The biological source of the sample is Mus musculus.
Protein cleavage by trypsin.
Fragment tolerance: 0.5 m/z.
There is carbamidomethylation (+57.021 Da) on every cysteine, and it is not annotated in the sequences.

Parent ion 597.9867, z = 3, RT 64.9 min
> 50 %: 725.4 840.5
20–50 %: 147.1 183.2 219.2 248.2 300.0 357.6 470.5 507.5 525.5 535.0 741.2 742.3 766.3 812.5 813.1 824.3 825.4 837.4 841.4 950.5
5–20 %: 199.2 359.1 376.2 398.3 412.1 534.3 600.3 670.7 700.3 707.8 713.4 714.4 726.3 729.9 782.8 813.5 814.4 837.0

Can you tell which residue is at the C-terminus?
The residue is lysine (K).

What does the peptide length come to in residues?
15 residues.

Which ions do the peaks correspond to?
147.1 y1
248.2 y2
376.2 y3
507.5 y4
725.4 y6
824.3 y7
782.8 y13 2+
534.3 b9 2+
525.5 b9-H2O 2+
713.4 a6
726.3 y6 iso1

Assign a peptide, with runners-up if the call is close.
LNEREVVKVSMMQTK
Certainty: 99%

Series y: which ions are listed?
y1, y2, y3, y4, y6, y7 and y13.

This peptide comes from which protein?
Heparin cofactor 2 (Serpind1, P49182), residues 294 to 308.